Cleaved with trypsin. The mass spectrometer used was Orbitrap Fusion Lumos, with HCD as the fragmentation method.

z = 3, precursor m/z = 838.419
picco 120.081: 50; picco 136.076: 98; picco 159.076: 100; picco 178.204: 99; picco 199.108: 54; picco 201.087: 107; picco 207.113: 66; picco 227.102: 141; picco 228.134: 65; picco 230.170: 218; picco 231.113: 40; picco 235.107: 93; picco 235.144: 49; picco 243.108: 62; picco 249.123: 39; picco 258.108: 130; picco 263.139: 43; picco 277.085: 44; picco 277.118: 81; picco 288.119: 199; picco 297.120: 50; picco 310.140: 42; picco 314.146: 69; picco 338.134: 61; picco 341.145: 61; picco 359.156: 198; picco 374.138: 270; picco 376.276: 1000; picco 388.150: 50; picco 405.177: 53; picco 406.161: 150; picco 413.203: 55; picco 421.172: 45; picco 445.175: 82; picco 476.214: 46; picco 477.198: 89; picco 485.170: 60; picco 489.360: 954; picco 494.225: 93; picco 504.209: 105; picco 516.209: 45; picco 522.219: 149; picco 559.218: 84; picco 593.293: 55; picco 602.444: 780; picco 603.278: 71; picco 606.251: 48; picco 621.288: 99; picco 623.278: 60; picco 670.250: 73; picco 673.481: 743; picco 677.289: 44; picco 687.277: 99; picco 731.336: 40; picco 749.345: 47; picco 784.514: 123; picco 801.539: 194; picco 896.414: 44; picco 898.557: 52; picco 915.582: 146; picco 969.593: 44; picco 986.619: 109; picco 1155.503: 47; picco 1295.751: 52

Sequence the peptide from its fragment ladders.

The 3+ precursor ion, m/z 838.419, has neutral mass 2512.235 Da.

y ions, from the C-terminus, starting at water plus a proton (19.018):
y1 376.276: +357.258 = K(+229.16)
y2 489.360: +113.084 = L/I
y3 602.444: +113.084 = L/I
y4 673.481: +71.037 = A
y5 801.539: +128.058 = Q
y6 915.582: +114.043 = N
y7 986.619: +71.037 = A
Gap between the last y ion and the whole peptide (MH+): 1526.62 = an unread stretch

b ions, from the N-terminus, starting at a proton (1.007):
b2 159.076: +158.069 = possibly A + S, or G + T (order not shown)
b3 288.119: +129.043 = E
b4 359.156: +71.037 = A
b5 522.219: +163.063 = Y
b6 621.288: +99.069 = V
b7 749.345: +128.057 = Q
b8 896.414: +147.069 = F

Given the precursor mass, the b ion at 896.414 and the y ion at 986.619 break bonds that are 631.22 apart: an unread stretch

Putting the steps together: [gap 158.069]EAYVQF[gap 631.22]ANQALLK(+229.16). This is not a full sequence. I and L are not distinguished.

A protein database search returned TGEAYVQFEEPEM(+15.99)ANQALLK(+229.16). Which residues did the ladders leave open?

TG weighs 158.069, for the gap of 158.069.
EEPEM(+15.99) weighs 631.216, for the gap of 631.22.
Calculated mass 2512.236 Da; observed 2512.235 Da.

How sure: 95%
Next best: TGEAYVQFEEP(+15.99)EMANQALLK(+229.16) | 5%
What each peak is (first sequence): 376.276 is y1; 489.360 is y2; 602.444 is y3; 673.481 is y4; 801.539 is y5; 915.582 is y6; 986.619 is y7; 159.076 is b2; 288.119 is b3; 359.156 is b4; 522.219 is b5; 621.288 is b6; 749.345 is b7; 896.414 is b8; 784.514 is y5-NH3; 898.557 is y6-NH3; 969.593 is y7-NH3; 1295.751 is y10-CH4SO; 341.145 is b4-H2O; 504.209 is b5-H2O; 603.278 is b6-H2O; 731.336 is b7-H2O; 494.225 is a5; 593.293 is a6; 199.108 is internal EP-CO; 201.087 is internal EA; 207.113 is internal AY-CO; 227.102 is internal EP; 228.134 is internal VQ; 235.107 is internal AY; 235.144 is internal YV-CO; 243.108 is internal NQ; 249.123 is internal FE-CO; 258.108 is internal GEA; 263.139 is internal YV; 277.085 is internal EM(+15.99); 277.118 is internal FE; 314.146 is internal ANQ; 374.138 is internal PEM(+15.99); 388.150 is internal FEE-H2O; 405.177 is internal QFE; 406.161 is internal FEE; 421.172 is internal GEAY; 445.175 is internal PEM(+15.99)A; 559.218 is internal PEM(+15.99)AN; 687.277 is internal PEM(+15.99)ANQ; 120.081 is F immonium; 136.076 is Y immonium; 230.170 is intact tag